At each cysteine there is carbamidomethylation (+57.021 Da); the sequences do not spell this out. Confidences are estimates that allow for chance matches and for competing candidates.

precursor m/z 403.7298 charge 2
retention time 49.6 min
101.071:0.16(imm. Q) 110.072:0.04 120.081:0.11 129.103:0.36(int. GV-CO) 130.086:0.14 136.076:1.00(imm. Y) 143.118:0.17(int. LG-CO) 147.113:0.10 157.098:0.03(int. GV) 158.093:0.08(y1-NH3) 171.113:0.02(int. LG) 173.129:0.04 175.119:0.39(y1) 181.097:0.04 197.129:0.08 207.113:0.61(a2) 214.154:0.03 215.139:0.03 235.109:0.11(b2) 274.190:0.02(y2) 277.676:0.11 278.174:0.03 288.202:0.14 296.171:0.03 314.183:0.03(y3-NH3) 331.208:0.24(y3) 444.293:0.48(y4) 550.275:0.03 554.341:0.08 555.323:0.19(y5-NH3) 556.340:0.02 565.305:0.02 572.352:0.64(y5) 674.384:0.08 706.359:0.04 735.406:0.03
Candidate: AYQLGVR (almost certain, 99%)
Elemental formula: C36H59N11O10 | Calculated monoisotopic mass: 805.4446 Da | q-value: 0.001 | Measured neutral mass: 805.445 Da | Residues the ladder does not order: A1-Y2

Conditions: The enzyme used for digestion was trypsin. Measurements were performed with Q Exactive as the instrument.